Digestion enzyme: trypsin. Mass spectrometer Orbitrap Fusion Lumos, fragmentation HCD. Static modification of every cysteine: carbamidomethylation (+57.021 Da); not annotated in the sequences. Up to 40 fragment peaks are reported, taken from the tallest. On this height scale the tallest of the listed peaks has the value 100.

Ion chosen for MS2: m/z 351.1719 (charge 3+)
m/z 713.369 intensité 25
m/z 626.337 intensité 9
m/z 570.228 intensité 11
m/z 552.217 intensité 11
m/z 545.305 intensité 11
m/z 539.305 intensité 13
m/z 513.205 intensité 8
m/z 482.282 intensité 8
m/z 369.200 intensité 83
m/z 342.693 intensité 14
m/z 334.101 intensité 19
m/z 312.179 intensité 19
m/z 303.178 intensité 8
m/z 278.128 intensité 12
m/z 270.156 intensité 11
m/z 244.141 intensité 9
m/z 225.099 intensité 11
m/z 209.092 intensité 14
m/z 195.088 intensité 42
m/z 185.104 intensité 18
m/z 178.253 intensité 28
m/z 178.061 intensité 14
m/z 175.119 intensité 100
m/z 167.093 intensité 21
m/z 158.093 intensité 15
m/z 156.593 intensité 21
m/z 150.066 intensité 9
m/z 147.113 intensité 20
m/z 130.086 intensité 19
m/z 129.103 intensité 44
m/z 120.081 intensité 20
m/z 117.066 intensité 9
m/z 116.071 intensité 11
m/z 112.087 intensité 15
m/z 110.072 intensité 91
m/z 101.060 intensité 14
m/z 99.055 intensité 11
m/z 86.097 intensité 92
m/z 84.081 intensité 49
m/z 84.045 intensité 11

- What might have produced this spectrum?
  GSGHSSGLGHR
Certainty: confident, 99%

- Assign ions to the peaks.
  175.119 is y1; 86.097 is immonium L/I; 110.072 is immonium H; 369.200 is y3; 195.088 is internal GH; 713.369 is y7; 156.593 is y2 2+; 167.093 is internal GH-CO; 312.179 is y2; 185.104 is y3 2+; 112.087 is immonium R-NH3; 158.093 is y1-NH3; 539.305 is y5; 570.228 is b7; 225.099 is internal HS; 270.156 is y5 2+; 552.217 is b7-H2O; 117.066 is a2; 626.337 is y6; 482.282 is y4; 513.205 is b6